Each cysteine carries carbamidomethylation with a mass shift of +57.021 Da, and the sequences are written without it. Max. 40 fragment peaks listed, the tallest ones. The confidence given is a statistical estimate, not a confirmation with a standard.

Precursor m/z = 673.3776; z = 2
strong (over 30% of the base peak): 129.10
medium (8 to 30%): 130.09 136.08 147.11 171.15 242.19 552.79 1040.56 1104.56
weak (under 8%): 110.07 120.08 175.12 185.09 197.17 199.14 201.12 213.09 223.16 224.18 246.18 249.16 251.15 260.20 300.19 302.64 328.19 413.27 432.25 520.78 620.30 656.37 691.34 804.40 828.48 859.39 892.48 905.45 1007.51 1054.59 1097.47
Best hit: KLPDGSLM(ox)EIVK
Certainty: good, 90%
Close rivals: n/a
PTMs: oxidation on M8
Chemical formula: C59H104N14O19S
Mass error: +6.2 ppm
Bonds covered: 5 of 11
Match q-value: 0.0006
Species: Brachypodium distachyon
Neutral mass: 1344.741 Da
What each peak is: y1-H2O at 129.10 | y1-NH3 at 130.09 | y1 at 147.11 | b2-H2O at 224.18 | b2 at 242.19 | y2 at 246.18 | y10-CH4SO^2+ at 520.78 | y10^2+ at 552.79 | y8-CH4SO at 828.48 | y8 at 892.48 | y9 at 1007.51 | y10-CH4SO at 1040.56 | y10 at 1104.56

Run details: The sample material stems from Brachypodium distachyon. Recorded for this sample: material: leaf; health: healthy; extract: co-immunoprecipitation eluate, in-gel trypsin digest. Proteins were digested with trypsin. Instrument: Q Exactive HF, HCD.